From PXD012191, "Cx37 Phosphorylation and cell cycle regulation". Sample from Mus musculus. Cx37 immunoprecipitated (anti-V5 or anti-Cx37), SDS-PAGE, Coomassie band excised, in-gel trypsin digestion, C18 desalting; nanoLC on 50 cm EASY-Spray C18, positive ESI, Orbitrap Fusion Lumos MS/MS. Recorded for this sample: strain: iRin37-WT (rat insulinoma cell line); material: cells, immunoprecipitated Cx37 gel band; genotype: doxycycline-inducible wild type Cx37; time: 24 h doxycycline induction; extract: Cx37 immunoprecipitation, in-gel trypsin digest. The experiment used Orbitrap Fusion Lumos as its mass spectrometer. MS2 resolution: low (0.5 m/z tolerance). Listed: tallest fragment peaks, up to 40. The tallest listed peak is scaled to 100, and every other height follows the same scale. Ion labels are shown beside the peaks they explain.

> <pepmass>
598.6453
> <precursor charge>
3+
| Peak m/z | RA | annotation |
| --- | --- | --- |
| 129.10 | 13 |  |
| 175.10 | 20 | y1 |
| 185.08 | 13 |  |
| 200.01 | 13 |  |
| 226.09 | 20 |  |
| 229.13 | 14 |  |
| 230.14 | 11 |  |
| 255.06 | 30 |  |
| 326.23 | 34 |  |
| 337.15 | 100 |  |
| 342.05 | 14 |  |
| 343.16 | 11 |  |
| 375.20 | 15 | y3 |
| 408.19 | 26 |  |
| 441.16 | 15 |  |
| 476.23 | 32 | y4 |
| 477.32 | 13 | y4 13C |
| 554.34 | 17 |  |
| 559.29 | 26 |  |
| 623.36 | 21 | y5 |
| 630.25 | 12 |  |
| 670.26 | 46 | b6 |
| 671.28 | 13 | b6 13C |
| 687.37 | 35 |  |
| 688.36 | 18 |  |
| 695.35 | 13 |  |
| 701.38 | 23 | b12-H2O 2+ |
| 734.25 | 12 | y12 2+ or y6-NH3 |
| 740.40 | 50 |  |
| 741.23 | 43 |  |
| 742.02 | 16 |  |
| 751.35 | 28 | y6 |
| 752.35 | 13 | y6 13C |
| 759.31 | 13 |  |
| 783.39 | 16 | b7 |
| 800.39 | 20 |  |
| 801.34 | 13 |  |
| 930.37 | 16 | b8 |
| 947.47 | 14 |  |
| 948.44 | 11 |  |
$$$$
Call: DNPKNTLFLQM[+15.9949]TSLR (confidence 99%)
Mods: oxidation on M11 | Formula: C77H128N22O25S | Calculated monoisotopic mass: 1792.9142 Da | Error: -0.1 ppm | Intensity explained: 30% | Residues the ladder does not order: D1-T6, S13-L14